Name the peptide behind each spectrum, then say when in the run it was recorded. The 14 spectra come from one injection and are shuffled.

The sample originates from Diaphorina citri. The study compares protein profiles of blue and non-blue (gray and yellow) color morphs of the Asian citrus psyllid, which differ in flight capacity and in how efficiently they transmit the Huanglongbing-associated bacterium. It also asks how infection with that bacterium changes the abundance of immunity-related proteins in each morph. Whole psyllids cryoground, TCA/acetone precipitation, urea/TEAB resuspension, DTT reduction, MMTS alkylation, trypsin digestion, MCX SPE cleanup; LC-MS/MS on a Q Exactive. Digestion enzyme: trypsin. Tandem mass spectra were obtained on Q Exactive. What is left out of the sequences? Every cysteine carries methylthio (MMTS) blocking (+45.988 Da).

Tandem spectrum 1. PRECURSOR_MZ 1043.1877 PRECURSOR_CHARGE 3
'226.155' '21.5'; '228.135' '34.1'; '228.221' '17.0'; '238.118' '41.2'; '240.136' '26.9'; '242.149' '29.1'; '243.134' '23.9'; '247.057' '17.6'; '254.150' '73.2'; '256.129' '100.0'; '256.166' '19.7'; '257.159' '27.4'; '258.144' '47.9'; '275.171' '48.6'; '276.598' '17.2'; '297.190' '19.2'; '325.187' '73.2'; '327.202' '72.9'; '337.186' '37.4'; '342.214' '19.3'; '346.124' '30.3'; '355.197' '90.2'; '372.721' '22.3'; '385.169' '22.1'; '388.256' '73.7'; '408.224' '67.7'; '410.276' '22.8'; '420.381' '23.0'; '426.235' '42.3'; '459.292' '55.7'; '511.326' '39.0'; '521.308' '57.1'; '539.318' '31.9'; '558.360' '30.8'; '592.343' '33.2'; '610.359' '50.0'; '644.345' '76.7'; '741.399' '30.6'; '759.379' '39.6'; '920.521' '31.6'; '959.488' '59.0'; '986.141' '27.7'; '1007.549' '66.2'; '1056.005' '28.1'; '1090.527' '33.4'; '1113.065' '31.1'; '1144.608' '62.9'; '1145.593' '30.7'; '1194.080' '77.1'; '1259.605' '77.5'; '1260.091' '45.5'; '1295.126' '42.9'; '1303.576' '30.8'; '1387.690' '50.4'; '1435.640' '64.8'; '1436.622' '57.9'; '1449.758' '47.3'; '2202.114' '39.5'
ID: TPGVALAMYNTTESIESFAHSSFQVALQK (firm, 99%)
Marked peaks: {"228.135": "a3", "238.118": "b3-H2O", "242.149": "int LQ", "243.134": "int IE", "254.150": "int PGV", "256.129": "b3", "256.166": "int ALA", "257.159": "y2-H2O", "258.144": "y2-NH3", "275.171": "y2", "325.187": "int PGVA", "327.202": "a4", "337.186": "b4-H2O", "355.197": "b4", "388.256": "y3", "408.224": "b5-H2O", "426.235": "b5", "459.292": "y4", "511.326": "a6", "521.308": "b6-H2O", "539.318": "b6", "558.360": "y5", "592.343": "b7-H2O", "610.359": "b7", "741.399": "b8", "920.521": "y8", "1007.549": "y9", "1144.608": "y10", "1194.080": "y21^2", "1259.605": "y22^2", "1295.126": "y23^2", "1449.758": "y13"}
Eluted at 85.9 min

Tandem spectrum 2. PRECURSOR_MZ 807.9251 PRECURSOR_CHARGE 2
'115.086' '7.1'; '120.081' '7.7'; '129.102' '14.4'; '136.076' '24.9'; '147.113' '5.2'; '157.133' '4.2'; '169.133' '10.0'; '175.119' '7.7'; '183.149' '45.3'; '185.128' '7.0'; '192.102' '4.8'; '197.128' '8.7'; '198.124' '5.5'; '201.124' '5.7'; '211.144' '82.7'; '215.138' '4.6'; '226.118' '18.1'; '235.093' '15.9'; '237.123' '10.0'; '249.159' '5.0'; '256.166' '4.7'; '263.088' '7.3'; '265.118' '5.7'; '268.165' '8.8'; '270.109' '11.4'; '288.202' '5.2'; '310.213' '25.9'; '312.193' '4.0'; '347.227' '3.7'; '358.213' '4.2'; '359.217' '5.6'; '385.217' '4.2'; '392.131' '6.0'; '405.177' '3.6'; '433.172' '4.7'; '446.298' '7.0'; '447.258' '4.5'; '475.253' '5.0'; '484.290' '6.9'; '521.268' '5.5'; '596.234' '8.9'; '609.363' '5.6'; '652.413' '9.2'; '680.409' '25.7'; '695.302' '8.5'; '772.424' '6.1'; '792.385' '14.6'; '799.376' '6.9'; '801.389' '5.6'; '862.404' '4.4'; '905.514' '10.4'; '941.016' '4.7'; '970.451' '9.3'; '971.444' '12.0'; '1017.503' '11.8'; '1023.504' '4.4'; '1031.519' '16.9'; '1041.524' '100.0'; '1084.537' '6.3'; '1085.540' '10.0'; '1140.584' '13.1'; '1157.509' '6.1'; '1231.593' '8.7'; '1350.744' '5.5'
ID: YTPLVPGDYYVSLK (firm, 99%)
Marked peaks: {"129.102": "y1-H2O", "136.076": "imm(Y)", "147.113": "y1", "237.123": "a2", "265.118": "b2", "270.109": "int PGD", "310.213": "int PLV", "312.193": "int TPL", "347.227": "y3", "433.172": "int PGDY", "446.298": "y4", "447.258": "a4", "475.253": "b4", "521.268": "y9^2", "596.234": "int PGDYY", "609.363": "y5", "695.302": "int PGDYYV", "772.424": "y6", "1023.504": "y9-H2O", "1041.524": "y9", "1140.584": "y10", "1350.744": "y12"}
Eluted at 56.9 min

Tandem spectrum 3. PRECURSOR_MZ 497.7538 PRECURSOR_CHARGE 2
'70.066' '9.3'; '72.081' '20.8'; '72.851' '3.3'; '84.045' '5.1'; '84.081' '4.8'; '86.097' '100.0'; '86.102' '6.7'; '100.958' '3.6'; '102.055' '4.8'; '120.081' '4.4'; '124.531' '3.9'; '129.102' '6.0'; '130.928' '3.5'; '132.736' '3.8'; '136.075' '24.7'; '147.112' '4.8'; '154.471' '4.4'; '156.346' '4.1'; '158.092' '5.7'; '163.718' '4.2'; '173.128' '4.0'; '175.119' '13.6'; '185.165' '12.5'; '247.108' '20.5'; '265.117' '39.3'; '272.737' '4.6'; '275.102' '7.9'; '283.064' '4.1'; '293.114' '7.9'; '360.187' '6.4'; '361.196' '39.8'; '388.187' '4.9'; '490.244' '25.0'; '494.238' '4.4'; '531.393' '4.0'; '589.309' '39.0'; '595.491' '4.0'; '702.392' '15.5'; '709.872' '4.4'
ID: EYIVEWR (firm, 99%)
Marked peaks: {"72.081": "imm(V)", "84.045": "imm(E-H2O)", "86.097": "imm(L/I)", "102.055": "a1", "136.075": "imm(Y)", "158.092": "y1-NH3", "175.119": "y1", "265.117": "a2", "275.102": "b2-H2O", "293.114": "b2", "361.196": "y2", "388.187": "b3-H2O", "490.244": "y3", "589.309": "y4", "702.392": "y5"}
Eluted at 41.5 min

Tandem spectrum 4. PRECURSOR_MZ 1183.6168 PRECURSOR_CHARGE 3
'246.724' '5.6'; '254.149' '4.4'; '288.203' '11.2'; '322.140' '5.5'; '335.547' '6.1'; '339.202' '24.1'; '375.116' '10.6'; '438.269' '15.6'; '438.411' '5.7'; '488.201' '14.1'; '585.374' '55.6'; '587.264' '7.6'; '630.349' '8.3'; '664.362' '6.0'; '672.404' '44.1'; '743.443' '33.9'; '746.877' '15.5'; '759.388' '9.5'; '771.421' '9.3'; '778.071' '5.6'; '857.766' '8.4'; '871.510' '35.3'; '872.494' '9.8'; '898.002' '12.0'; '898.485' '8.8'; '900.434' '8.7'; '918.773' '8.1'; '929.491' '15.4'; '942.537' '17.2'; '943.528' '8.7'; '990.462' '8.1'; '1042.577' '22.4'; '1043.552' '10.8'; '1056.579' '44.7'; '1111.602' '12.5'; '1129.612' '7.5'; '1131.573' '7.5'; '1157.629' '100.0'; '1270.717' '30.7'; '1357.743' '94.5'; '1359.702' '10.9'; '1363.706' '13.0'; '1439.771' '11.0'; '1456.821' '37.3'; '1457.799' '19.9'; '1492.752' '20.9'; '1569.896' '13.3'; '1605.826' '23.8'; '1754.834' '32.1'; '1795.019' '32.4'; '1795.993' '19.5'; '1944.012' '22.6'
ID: GTITKEEGLLSYAEICPQLVSITNAQASPSLLR (firm, 99%)
Marked peaks: {"254.149": "b3-H2O", "288.203": "y2", "322.140": "int SYA", "339.202": "int PQL", "375.116": "int CPQ", "438.269": "int PQLV", "488.201": "int ICPQ", "585.374": "y5", "630.349": "b6", "672.404": "y6", "743.443": "y7", "746.877": "b14^2", "759.388": "b7", "871.510": "y8", "898.002": "y17^2", "929.491": "b9", "942.537": "y9", "990.462": "b18^2", "1042.577": "b10", "1056.579": "y10", "1111.602": "b11-H2O", "1129.612": "b11", "1131.573": "b21-NH3^2", "1157.629": "y11", "1270.717": "y12", "1357.743": "y13", "1363.706": "b13", "1439.771": "y14-NH3", "1456.821": "y14", "1492.752": "b14", "1569.896": "y15", "1605.826": "b15", "1754.834": "b16", "1795.019": "y17", "1944.012": "y18"}
Eluted at 89.5 min

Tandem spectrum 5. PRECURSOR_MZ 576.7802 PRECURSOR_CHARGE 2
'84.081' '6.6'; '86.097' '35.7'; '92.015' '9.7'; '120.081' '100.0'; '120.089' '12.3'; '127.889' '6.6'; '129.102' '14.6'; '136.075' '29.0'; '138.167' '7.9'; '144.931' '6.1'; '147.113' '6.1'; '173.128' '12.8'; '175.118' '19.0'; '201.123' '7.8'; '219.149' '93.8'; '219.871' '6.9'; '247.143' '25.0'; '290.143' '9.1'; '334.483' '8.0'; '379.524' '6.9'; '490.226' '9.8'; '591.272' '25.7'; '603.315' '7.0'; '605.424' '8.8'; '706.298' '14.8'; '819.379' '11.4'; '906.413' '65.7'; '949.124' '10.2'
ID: FVSLDTAEDR (firm, 99%)
Marked peaks: {"86.097": "imm(L/I)", "120.081": "imm(F)", "173.128": "int SL-CO", "175.118": "y1", "201.123": "int SL", "219.149": "a2", "247.143": "b2", "290.143": "y2", "490.226": "y4", "591.272": "y5", "706.298": "y6", "819.379": "y7", "906.413": "y8"}
Eluted at 31.0 min

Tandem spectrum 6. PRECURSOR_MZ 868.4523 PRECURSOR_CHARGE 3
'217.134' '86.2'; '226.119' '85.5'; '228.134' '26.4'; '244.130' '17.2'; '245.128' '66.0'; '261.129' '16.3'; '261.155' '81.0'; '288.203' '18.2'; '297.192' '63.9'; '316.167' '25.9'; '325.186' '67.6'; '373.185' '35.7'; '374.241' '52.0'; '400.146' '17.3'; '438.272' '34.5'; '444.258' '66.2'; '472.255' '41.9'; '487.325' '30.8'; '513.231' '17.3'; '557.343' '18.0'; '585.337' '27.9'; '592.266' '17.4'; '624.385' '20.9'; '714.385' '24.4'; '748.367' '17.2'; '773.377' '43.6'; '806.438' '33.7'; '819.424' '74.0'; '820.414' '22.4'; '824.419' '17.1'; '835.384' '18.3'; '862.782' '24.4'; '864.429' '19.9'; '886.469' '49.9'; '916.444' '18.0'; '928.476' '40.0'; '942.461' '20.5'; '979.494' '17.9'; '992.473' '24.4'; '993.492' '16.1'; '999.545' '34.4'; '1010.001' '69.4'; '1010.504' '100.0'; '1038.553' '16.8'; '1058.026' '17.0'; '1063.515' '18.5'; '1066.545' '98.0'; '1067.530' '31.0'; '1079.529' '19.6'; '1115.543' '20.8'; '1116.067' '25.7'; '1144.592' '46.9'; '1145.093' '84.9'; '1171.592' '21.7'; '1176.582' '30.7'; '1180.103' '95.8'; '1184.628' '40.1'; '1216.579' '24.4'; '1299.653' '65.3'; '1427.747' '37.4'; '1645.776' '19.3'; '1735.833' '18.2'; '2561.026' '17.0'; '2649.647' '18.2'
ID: FPAGVLYEDAIKDGQILCHLINK (firm, 99%)
Marked peaks: {"217.134": "a2", "226.119": "int PAG", "228.134": "int IN", "244.130": "y2-NH3", "245.128": "b2", "261.155": "y2", "316.167": "b3", "325.186": "int PAGV", "373.185": "b4", "374.241": "y3", "400.146": "int LCH", "438.272": "int PAGVL", "444.258": "a5", "472.255": "b5", "487.325": "y4", "513.231": "int ILCH", "557.343": "a6", "585.337": "b6", "624.385": "y5", "714.385": "y12^2", "773.377": "y6", "806.438": "y14^2", "819.424": "y22^3", "862.782": "prec-NH3^3", "886.469": "y7", "928.476": "y16^2", "992.473": "b9", "999.545": "y8", "1010.001": "y17^2", "1010.504": "y17^2 13C", "1058.026": "y18-NH3^2", "1063.515": "b10", "1066.545": "y18^2", "1115.543": "b20^2", "1116.067": "y19^2", "1144.592": "y20^2", "1145.093": "y20^2 13C", "1171.592": "y21-NH3^2", "1176.582": "b11", "1180.103": "y21^2", "1184.628": "y10", "1299.653": "y11", "1427.747": "y12"}
Eluted at 100.4 min

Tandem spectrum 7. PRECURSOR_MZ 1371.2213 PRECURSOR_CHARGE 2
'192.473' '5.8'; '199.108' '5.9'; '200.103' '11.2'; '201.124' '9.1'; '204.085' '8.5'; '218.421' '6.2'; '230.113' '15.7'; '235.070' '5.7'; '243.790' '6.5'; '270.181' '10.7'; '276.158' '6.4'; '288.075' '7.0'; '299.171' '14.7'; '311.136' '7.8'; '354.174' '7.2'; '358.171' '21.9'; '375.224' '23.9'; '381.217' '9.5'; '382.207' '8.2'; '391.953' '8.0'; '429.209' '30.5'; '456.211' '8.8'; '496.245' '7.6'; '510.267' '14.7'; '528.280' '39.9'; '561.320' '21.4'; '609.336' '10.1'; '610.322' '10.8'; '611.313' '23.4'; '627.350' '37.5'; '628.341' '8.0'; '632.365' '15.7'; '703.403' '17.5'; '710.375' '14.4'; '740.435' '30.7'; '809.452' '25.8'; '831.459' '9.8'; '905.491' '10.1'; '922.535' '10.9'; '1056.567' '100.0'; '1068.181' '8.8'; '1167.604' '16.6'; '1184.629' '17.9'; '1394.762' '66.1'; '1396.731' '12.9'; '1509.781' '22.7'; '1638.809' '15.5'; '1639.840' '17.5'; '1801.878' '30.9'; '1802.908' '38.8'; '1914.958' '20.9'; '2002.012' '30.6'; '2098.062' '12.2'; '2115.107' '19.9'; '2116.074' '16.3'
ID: TQQAVVISLYEDPIQPQQAASVVEK (firm, 99%)
Marked peaks: {"200.103": "int QA", "201.124": "int IS", "230.113": "b2", "270.181": "int AVV", "276.158": "y2", "299.171": "int QAV", "354.174": "int QPQ", "358.171": "b3", "375.224": "y3", "429.209": "b4", "510.267": "b5-H2O", "528.280": "b5", "561.320": "y5", "609.336": "b6-H2O", "610.322": "b6-NH3", "627.350": "b6", "632.365": "y6", "703.403": "y7", "740.435": "b7", "809.452": "b8-H2O", "831.459": "y8", "922.535": "b9-H2O", "1056.567": "y10", "1167.604": "y11-NH3", "1184.629": "y11", "1394.762": "y13", "1509.781": "y14", "1638.809": "y15", "1801.878": "y16", "1914.958": "y17", "2002.012": "y18", "2098.062": "y19-NH3", "2115.107": "y19"}
Eluted at 62.3 min

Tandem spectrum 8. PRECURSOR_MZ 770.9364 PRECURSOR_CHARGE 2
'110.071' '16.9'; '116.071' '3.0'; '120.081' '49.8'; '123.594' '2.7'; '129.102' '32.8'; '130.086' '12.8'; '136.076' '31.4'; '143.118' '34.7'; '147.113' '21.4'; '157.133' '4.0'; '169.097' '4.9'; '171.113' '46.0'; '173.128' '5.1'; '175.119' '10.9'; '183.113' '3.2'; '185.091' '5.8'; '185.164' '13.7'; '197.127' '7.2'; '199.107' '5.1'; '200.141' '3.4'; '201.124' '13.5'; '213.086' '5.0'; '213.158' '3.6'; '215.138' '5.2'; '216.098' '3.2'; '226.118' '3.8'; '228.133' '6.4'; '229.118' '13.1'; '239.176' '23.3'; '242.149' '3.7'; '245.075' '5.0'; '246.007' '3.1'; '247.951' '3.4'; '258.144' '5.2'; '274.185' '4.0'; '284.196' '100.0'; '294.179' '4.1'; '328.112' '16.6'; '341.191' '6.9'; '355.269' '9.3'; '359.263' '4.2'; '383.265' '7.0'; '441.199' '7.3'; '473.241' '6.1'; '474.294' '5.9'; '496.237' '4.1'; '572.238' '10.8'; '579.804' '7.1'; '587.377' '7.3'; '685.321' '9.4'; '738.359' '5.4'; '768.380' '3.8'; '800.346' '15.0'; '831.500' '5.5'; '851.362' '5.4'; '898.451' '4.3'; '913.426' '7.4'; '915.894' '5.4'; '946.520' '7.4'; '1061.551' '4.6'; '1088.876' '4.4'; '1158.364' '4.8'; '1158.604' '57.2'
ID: GLLVPDDLMIDLVK (firm, 99%)
Marked peaks: {"129.102": "y1-H2O", "130.086": "y1-NH3", "143.118": "a2", "147.113": "y1", "171.113": "b2", "185.091": "int PD-CO", "185.164": "int LV-CO", "197.127": "int VP", "201.124": "int DL-CO", "213.086": "int PD", "213.158": "int LV", "229.118": "int DL", "284.196": "b3", "328.112": "int PDD", "355.269": "a4", "359.263": "y3", "383.265": "b4", "441.199": "int PDDL", "473.241": "int DLMI", "474.294": "y4", "572.238": "int PDDLM", "579.804": "y10^2", "587.377": "y5", "685.321": "int PDDLMI", "831.500": "y7", "946.520": "y8", "1061.551": "y9", "1158.604": "y10"}
Eluted at 81.2 min

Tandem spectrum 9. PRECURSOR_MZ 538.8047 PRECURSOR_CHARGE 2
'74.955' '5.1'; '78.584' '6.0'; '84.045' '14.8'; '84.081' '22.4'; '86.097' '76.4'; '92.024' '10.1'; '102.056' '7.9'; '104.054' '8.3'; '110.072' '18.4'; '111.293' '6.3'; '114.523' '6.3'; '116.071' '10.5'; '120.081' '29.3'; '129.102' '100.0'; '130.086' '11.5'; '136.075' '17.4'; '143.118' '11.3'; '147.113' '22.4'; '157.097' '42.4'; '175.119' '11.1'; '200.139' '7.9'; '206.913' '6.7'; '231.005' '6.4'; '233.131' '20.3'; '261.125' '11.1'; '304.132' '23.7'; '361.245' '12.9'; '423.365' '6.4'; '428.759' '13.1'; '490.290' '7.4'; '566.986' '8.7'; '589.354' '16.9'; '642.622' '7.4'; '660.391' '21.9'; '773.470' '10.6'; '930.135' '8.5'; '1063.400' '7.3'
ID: GVM[Oxidation]LAVETIK (firm, 99%)
Marked peaks: {"84.045": "imm(E-H2O)", "84.081": "imm(K-NH3)", "86.097": "imm(L/I)", "102.056": "imm(E)", "104.054": "imm(M)", "129.102": "a2", "130.086": "y1-NH3", "147.113": "y1", "157.097": "b2", "233.131": "int M[Oxidation]L-CO", "261.125": "int M[Oxidation]L", "304.132": "b3", "361.245": "y3", "490.290": "y4", "589.354": "y5", "660.391": "y6", "773.470": "y7"}
Eluted at 35.5 min

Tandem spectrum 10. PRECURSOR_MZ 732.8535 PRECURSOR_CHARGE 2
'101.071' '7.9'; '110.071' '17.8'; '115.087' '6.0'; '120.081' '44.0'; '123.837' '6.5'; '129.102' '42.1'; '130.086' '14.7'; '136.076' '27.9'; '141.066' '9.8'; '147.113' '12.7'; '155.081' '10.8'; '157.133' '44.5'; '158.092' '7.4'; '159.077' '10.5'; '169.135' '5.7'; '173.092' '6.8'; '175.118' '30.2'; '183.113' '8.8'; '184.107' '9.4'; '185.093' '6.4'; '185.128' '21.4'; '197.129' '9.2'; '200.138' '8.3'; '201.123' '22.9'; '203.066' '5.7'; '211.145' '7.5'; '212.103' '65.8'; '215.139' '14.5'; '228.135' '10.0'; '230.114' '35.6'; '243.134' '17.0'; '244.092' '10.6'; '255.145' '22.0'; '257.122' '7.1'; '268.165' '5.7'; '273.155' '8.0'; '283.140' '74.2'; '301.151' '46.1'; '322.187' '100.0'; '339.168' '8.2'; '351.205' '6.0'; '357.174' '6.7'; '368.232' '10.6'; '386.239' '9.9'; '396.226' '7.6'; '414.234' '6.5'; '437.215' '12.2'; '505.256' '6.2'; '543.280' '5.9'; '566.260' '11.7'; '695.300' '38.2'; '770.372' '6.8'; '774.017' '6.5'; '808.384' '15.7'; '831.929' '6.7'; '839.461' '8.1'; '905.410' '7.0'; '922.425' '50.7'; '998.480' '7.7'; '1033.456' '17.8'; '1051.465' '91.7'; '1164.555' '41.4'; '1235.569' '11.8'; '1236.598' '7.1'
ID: AGTAIENIEEDFR (firm, 99%)
Marked peaks: {"101.071": "a2", "120.081": "imm(F)", "141.066": "int GT-H2O", "155.081": "int TA-H2O", "157.133": "int AI-CO", "158.092": "y1-NH3", "159.077": "int GT", "173.092": "int TA", "175.118": "y1", "185.128": "int AI", "200.138": "int NI-CO", "212.103": "b3-H2O", "215.139": "int IE-CO", "228.135": "int NI", "230.114": "b3", "243.134": "int IE", "244.092": "int EN", "273.155": "a4", "283.140": "b4-H2O", "301.151": "b4", "322.187": "y2", "339.168": "int IEN-H2O", "357.174": "int IEN", "386.239": "a5", "396.226": "b5-H2O", "414.234": "b5", "437.215": "y3", "543.280": "b6", "566.260": "y4", "695.300": "y5", "808.384": "y6", "905.410": "y7-NH3", "922.425": "y7", "1033.456": "y8-H2O", "1051.465": "y8", "1164.555": "y9"}
Eluted at 54.3 min

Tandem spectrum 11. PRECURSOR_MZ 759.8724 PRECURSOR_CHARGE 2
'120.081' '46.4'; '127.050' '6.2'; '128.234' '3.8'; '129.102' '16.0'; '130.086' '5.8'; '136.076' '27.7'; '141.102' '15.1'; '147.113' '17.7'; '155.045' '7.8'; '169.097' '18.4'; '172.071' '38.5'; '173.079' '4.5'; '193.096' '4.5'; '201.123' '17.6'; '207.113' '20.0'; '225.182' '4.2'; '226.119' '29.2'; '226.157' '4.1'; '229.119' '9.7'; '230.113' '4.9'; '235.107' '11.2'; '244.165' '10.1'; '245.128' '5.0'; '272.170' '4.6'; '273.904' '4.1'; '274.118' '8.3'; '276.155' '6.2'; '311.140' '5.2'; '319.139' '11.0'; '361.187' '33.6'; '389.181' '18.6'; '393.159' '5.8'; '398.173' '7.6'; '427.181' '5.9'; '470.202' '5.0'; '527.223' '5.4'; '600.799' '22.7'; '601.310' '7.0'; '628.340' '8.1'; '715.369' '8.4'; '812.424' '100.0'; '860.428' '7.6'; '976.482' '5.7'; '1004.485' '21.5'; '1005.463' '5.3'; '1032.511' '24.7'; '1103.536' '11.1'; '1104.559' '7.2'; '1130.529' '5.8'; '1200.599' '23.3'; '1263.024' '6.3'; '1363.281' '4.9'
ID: GNFPAGYPSGGGGGPVK (firm, 99%)
Marked peaks: {"120.081": "imm(F)", "129.102": "y1-H2O", "130.086": "y1-NH3", "136.076": "imm(Y)", "141.102": "int PA-CO", "147.113": "y1", "155.045": "b2-NH3", "169.097": "int PA", "172.071": "b2", "226.119": "int PAG", "245.128": "int FP", "319.139": "b3", "389.181": "int PAGY", "470.202": "b5-NH3", "527.223": "b6-NH3", "600.799": "y14^2", "628.340": "y8", "715.369": "y9", "812.424": "y10", "1032.511": "y12", "1200.599": "y14"}
Eluted at 30.2 min

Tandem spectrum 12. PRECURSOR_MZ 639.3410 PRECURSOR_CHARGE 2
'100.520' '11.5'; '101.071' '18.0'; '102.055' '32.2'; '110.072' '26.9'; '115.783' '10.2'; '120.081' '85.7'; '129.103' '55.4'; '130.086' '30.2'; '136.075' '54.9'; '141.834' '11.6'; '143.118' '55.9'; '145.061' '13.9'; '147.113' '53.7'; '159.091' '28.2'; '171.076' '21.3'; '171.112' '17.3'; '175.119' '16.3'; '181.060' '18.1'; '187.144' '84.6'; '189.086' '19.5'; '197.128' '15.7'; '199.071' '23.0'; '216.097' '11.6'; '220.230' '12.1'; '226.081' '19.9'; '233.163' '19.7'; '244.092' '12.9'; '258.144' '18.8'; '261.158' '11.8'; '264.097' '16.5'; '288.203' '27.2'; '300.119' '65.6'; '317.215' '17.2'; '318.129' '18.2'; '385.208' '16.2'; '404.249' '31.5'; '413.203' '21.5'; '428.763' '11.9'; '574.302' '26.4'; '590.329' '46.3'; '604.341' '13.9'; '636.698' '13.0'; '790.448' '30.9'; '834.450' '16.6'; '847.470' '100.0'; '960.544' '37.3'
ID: ESTLGSLWSGIK (firm, 99%)
Marked peaks: {"102.055": "a1", "129.103": "y1-H2O", "130.086": "y1-NH3", "143.118": "int LG-CO", "145.061": "int GS", "147.113": "y1", "159.091": "imm(W)", "171.112": "int LG", "189.086": "a2", "199.071": "b2-H2O", "258.144": "int LGS", "300.119": "b3-H2O", "317.215": "y3", "318.129": "b3", "404.249": "y4", "413.203": "b4-H2O", "590.329": "y5", "790.448": "y7", "847.470": "y8", "960.544": "y9"}
Eluted at 56.6 min

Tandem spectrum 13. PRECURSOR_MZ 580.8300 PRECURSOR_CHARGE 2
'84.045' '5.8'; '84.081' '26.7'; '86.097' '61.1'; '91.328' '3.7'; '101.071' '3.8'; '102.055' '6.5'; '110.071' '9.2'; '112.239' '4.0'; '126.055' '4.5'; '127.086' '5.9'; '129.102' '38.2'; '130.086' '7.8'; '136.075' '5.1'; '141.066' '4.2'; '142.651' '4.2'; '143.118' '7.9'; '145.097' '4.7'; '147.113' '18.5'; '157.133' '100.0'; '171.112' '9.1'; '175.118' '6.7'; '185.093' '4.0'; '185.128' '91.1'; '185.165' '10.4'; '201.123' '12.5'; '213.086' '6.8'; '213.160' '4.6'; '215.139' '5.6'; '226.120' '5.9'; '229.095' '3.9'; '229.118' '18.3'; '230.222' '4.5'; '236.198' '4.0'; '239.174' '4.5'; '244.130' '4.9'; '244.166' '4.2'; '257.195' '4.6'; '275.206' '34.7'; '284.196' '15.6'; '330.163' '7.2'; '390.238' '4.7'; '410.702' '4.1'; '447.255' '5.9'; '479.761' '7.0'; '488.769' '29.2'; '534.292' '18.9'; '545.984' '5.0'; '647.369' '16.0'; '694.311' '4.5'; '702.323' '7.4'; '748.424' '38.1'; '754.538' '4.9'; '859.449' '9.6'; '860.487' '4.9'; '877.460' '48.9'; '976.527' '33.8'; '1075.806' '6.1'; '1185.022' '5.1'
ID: ALVETLSGDKK (firm, 99%)
Marked peaks: {"84.045": "imm(E-H2O)", "84.081": "imm(K-NH3)", "86.097": "imm(L/I)", "102.055": "imm(E)", "129.102": "y1-H2O", "130.086": "y1-NH3", "147.113": "y1", "157.133": "a2", "185.128": "b2", "185.165": "int LV-CO", "201.123": "int LS", "213.160": "int LV", "215.139": "int TL", "229.118": "int VE", "244.130": "int DK", "257.195": "y2-H2O", "275.206": "y2", "284.196": "b3", "330.163": "int VET", "390.238": "y3", "447.255": "y4", "479.761": "y9-H2O^2", "488.769": "y9^2", "534.292": "y5", "647.369": "y6", "748.424": "y7", "859.449": "y8-H2O", "877.460": "y8", "976.527": "y9"}
Eluted at 18.9 min

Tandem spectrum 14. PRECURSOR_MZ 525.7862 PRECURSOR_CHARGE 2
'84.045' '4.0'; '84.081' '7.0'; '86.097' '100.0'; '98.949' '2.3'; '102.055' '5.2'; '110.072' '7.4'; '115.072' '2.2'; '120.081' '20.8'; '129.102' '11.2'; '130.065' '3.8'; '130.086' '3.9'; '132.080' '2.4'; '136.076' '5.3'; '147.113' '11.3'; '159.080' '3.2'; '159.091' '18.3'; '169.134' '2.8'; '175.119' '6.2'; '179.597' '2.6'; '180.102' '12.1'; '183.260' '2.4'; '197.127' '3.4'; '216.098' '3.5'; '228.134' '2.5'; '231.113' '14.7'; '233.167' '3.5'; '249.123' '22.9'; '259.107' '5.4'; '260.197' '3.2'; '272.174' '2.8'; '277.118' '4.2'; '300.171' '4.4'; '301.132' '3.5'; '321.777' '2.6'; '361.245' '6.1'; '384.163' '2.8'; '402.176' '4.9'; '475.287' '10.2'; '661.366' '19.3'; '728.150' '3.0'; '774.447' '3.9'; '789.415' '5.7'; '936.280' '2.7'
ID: EFIWNTLK (firm, 99%)
Marked peaks: {"84.045": "imm(E-H2O)", "84.081": "imm(K-NH3)", "86.097": "imm(L/I)", "102.055": "a1", "120.081": "imm(F)", "129.102": "y1-H2O", "130.086": "y1-NH3", "147.113": "y1", "159.091": "imm(W)", "216.098": "int NT", "249.123": "a2", "259.107": "b2-H2O", "260.197": "y2", "272.174": "int IW-CO", "277.118": "b2", "300.171": "int IW", "301.132": "int WN", "361.245": "y3", "384.163": "int WNT-H2O", "402.176": "int WNT", "475.287": "y4", "661.366": "y5", "774.447": "y6"}
Eluted at 53.5 min